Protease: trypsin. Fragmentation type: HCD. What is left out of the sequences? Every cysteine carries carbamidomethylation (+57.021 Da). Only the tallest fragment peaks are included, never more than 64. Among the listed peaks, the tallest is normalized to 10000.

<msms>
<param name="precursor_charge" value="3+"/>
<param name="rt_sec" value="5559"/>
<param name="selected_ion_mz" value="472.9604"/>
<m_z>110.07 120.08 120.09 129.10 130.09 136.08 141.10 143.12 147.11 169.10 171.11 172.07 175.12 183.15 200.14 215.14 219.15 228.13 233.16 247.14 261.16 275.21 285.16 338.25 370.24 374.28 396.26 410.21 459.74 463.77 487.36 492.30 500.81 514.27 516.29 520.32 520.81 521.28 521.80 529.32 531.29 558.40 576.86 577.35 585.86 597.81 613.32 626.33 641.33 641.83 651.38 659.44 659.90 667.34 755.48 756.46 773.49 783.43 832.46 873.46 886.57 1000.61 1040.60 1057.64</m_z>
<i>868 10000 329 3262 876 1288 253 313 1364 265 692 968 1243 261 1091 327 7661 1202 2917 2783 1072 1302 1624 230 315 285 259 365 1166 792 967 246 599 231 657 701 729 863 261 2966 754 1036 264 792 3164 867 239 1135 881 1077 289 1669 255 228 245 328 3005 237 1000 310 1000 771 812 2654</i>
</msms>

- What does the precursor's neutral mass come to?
  Evaluating 3 × (m/z − 1.00728) gives 1415.859 Da.

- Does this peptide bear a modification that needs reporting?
  No modifications to list.

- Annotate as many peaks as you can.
  147.11 y1, 275.21 y2, 374.28 y3, 487.36 y4, 558.40 y5, 659.44 y6, 773.49 y7, 886.57 y8, 1000.61 y9, 500.81 y9++, 1057.64 y10, 529.32 y10++, 585.86 y11++, 247.14 b2, 531.29 b5, 129.10 y1-H2O, 130.09 y1-NH3, 755.48 y7-H2O, 756.46 y7-NH3, 492.30 y9-NH3++, 1040.60 y10-NH3, 520.32 y10-H2O++, 520.81 y10-NH3++, 576.86 y11-H2O++, 577.35 y11-NH3++, 219.15 a2, 143.12 internal IG-CO, 171.11 internal IG, 172.07 internal GN, 200.14 internal NL-CO, 228.13 internal NL, 233.16 internal FI-CO, 261.16 internal FI, 285.16 internal IGN, 120.08 imm. F

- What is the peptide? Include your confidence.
  #1 VFIGNLNTALVKK (prob. 90%)
#2 VFIGNLNTAIVKK (prob. 10%)

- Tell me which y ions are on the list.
  y1, y2, y3, y4, y5, y6, y7, y8, y9, y10 and y11.